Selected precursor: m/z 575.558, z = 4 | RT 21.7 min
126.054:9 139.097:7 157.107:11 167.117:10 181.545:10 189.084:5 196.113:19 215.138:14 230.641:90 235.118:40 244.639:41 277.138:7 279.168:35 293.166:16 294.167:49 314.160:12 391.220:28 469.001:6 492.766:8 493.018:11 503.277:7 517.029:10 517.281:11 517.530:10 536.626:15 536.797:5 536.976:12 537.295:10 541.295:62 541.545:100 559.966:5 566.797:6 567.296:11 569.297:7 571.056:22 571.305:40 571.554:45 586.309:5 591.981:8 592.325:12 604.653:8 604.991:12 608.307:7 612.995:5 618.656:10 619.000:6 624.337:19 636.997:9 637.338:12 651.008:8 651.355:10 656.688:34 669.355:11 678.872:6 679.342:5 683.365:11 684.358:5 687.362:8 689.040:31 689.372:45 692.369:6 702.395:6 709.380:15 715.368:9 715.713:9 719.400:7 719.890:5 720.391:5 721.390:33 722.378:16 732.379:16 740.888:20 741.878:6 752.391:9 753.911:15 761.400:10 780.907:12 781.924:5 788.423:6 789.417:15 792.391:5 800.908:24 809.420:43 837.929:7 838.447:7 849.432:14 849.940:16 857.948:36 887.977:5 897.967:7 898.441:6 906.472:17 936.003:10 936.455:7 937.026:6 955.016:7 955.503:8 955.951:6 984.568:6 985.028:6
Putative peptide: RHPPPPPFQNQQRPPRRGH
Reliability: 99%
Alternatives: -
Calculated monoisotopic mass: 2298.2107 Da; Share of listed intensity explained: 32%; Bonds covered: 9 of 18; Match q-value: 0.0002; Source protein: Proline-rich protein 4 (PRR4, Q16378); Location: 81-99; Protein's organism: Homo sapiens
Assignments:
b3^2	196.113
b4^2	244.639
b2-NH3	277.138
b5^2	293.166
b2	294.167
b3	391.220
b14^3	559.966
precursor-H2O^4	571.056
precursor-NH3^4	571.305
precursor-NH3^4+i	571.554
y15^3	604.653
y15^3+i	604.991
y16^3	636.997
y17^3	669.355
y11^2	687.362
y6	719.400
y12-NH3^2	752.391
y13-NH3^2	800.908
y13^2	809.420
y14-NH3^2	849.432
y14-NH3^2+i	849.940
y14^2	857.948
b15^2	887.977
y15-NH3^2	897.967
y15^2	906.472
y16^2	955.016

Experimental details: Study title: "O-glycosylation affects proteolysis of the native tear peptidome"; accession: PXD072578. organism=Homo sapiens. Conditions of this sample: material: tear fluid; extract: endogenous peptides (10 kDa filtrate). Measurement was carried out with no protease digestion. The fragmentation method was HCD, and the measurements were made on Orbitrap Eclipse.